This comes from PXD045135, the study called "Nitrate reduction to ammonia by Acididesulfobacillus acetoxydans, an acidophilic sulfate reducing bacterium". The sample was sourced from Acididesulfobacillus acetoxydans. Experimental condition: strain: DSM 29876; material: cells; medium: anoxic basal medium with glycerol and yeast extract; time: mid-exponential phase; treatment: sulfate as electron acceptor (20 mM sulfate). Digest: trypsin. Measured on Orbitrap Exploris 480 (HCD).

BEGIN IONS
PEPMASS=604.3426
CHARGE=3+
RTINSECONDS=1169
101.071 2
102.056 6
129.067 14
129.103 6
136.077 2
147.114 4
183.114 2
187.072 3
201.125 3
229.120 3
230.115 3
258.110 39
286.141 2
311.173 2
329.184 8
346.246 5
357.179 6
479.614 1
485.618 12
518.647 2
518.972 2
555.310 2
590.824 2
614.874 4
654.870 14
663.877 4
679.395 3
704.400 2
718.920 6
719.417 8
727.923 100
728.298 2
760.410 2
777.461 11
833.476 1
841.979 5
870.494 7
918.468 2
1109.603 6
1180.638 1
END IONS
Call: AGEVPEAIRKGIEDAKK
Assignment confidence: very strong
Matched intensity: 80%; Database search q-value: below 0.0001; Source protein: Small ribosomal subunit protein uS5 (rpsE, A0A8S0W1Z3); Neutral mass: 1810.006 Da; Residues whose order the peaks leave open: A7-D14, A15-K16
Assignments: 727.923: y13++, 258.110: b3, 129.067: b2, 777.461: y14++, 719.417: y13-NH3++, 329.184: a4, 870.494: y16++, 102.056: imm(E), 129.103: y1-H2O, 718.920: y13-H2O++, 357.179: b4, 346.246: y3, 841.979: y15++, 614.874: y11++, 147.114: y1, 230.115: a3, 229.120: int EV, 187.072: int GE, 679.395: y12++, 201.125: int EV-CO, 101.071: a2, 286.141: int GEV